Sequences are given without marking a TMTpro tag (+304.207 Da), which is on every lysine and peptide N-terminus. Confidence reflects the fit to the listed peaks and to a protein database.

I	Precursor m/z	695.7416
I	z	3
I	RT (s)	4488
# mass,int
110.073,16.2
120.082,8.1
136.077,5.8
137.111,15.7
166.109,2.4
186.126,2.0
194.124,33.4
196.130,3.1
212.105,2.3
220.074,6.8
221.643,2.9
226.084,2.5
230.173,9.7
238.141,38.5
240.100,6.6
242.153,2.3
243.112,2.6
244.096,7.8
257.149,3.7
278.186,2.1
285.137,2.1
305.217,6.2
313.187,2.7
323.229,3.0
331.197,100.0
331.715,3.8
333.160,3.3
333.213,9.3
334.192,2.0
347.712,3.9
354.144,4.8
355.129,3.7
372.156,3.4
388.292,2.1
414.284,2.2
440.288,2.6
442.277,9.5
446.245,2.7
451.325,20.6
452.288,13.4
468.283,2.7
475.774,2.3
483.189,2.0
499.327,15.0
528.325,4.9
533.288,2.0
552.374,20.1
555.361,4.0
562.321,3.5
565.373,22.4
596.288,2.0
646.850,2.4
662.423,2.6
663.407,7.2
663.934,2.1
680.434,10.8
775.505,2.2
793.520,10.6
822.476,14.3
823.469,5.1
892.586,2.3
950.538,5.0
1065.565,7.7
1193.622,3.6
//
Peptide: FLEQQN(deam)QVLQTK, probability 99%
Chemical formula: C81[13C]14H155N19[15N]4O28
Calculated mass: 2084.1763 Da
Mass error: +12.8 ppm
Bonds covered: 10 of 11
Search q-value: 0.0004
Marked peaks:
mz,ion
120.082,imm. F
305.217,tag ion
331.715,y3-H2O(2+)
372.156,int. QQN(deam)
451.325,y1
452.288,b1
552.374,y2
565.373,b2
662.423,y3-H2O
663.407,y3-NH3
680.434,y3
775.505,y4-H2O
793.520,y4
822.476,b4
892.586,y5
950.538,b5
1065.565,b6
1193.622,b7

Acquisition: The sample comes from Mus musculus. Conditions of this sample: material: whole brain. Enzyme used for proteolysis: trypsin. The instrument was Q Exactive HF-X, and the fragmentation method was HCD.